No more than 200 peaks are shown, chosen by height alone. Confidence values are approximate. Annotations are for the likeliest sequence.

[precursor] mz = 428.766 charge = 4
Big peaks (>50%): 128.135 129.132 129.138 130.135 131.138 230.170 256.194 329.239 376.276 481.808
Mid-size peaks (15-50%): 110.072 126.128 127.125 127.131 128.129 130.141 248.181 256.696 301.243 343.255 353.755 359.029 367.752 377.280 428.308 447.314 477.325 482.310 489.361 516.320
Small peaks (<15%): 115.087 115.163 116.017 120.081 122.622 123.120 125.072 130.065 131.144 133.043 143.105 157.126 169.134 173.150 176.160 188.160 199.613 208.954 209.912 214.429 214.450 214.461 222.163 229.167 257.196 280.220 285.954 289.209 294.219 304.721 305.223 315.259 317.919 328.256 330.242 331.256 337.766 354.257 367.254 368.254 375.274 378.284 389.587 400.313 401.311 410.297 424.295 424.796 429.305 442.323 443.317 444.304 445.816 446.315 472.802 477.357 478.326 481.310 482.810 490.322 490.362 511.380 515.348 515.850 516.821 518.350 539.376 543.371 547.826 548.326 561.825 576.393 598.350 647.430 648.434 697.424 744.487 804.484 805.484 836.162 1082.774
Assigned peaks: 120.081 (immonium F), 126.128 (tag reporter), 127.125 (tag reporter), 127.131 (tag reporter), 128.129 (tag reporter), 128.135 (tag reporter), 129.132 (tag reporter), 129.138 (tag reporter), 130.135 (tag reporter), 130.141 (tag reporter), 131.138 (tag reporter), 131.144 (tag reporter), 133.043 (immonium C(cam)), 230.170 (tag ion), 294.219 (b1^2+), 367.752 (b2^2+), 368.254 (b2^2+ 13C), 376.276 (y1), 377.280 (y1 13C), 378.284 (y1 13C2), 424.295 (b3^2+), 424.796 (b3^2+ 13C), 472.802 (b4-H2O^2+), 481.808 (b4^2+), 482.310 (b4^2+ 13C), 482.810 (b4^2+ 13C2), 489.361 (y2), 490.362 (y2 13C), 561.825 (b5^2+)
Match: (tmt)-K(tmt)FIDC(cam)TLK(tmt) 0.99
Modifications: a TMT 6/10/11-plex tag on the N-terminus, a TMT 6/10/11-plex tag on K1, carbamidomethylation on C5 and a TMT 6/10/11-plex tag on K8; Molecular formula: C70[13C]12H137N14[15N]3O19S; Calculated mass: 1711.0311 Da; Share of listed intensity explained: 53%; Backbone bonds with an ion: 7 of 7; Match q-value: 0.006; From protein: Kelch-like protein 41 (Klhl41, A2AUC9); Taxon: Mus musculus; Order not shown by the fragments: none

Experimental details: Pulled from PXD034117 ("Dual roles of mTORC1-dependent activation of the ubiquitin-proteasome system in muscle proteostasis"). This one is from Mus musculus. Proteomics of mouse muscle with chronic mTORC1 stimulation through muscle-specific Tsc1 deletion, with or without PKB/Akt stimulation, compared with controls. The study tests how mTORC1 drives ubiquitin-proteasome system stimulation and muscle atrophy. Recorded for this sample: material: skeletal muscle. The sample was digested using trypsin. Measured on Q Exactive HF.